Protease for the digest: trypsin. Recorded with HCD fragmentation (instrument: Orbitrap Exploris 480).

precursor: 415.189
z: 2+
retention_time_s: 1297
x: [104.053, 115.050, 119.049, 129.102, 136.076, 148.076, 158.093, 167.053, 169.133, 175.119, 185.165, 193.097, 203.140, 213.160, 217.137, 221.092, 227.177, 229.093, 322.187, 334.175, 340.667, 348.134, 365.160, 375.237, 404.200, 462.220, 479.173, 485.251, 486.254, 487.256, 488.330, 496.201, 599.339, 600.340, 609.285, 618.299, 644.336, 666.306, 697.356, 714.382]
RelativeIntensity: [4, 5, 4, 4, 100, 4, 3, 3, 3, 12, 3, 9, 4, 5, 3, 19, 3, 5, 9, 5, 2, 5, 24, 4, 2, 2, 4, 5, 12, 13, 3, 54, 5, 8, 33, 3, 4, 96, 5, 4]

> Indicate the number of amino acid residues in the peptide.
Length: 7 residues.

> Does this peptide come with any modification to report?
No.

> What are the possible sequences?
YGLMSCR
Confidence: 0.99

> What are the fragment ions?
Imm-Y 136.08, y6 666.31, y4 496.20, y5 609.29, y3 365.16, b2 221.09, y1 175.12, a2 193.10, b3 334.18, y3-NH3 348.13, y4-NH3 479.17, Imm-M 104.05, y1-NH3 158.09

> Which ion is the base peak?
m/z 136.076 represents Imm-Y, namely the immonium ion of tyrosine.

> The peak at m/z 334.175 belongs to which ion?
The signal at m/z 334.175 is annotated b3: the first 3 residues (YGL), charge 1+.